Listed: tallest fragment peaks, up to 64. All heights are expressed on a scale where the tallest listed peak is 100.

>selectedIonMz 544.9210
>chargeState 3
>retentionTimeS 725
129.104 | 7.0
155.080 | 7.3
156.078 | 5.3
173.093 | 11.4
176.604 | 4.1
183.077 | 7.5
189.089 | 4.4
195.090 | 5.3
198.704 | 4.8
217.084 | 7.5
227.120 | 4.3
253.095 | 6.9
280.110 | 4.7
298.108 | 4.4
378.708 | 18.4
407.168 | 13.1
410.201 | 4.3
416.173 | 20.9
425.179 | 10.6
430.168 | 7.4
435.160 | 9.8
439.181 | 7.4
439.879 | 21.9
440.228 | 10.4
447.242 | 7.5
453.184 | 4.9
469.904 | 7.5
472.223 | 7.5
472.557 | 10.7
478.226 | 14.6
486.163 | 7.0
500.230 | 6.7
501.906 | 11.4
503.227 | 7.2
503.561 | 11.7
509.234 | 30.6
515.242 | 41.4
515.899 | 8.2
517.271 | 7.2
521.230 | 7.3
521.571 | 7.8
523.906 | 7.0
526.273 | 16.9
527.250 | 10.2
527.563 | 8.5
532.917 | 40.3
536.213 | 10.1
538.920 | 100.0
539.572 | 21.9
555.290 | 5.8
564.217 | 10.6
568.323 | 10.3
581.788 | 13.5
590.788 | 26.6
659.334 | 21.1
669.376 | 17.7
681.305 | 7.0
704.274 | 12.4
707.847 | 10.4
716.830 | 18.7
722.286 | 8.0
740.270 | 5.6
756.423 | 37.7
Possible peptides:
  EADHEGTHSTKRGHA [firm, 99%]
Modified residues: none | Theoretical neutral mass: 1631.7400 Da | Explained intensity: 48% | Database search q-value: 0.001 | Protein match: Fibrinogen alpha chain (FGA, P02671) | Position in protein: 610-624 | Taxon: Homo sapiens
Peak assignments:
- precursor-H2O+++, 538.920
- y7, 756.423
- y11++, 590.788
- y12++, 659.334
- y13++, 716.830
- y7++, 378.708
- y6, 669.376
- y10++, 526.273
- y13+++, 478.226
- y11-H2O++, 581.788
- a2, 173.093
- y14+++, 501.906
- int. HEGT, 425.179
- y4, 440.228
- y5, 568.323
- b4-H2O, 435.160
- b7-H2O, 722.286
- b2-H2O, 183.077
- y8++, 447.242
- b8++, 439.181
- b8-H2O++, 430.168
- y10-H2O++, 517.271
- b3-H2O, 298.108

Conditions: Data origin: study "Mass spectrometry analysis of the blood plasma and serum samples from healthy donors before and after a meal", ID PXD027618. Sample origin: Homo sapiens. Healthy donors gave serum before a meal and 3, 5, 7 and 9 h after a meal to follow how microbiota-derived (non-human) peptides in the bloodstream change over time after food intake. Serum peptidomes were searched against a combined human and human-microbiota protein database. Undigested sample; no protease applied. Tandem mass spectra were obtained on Q Exactive HF.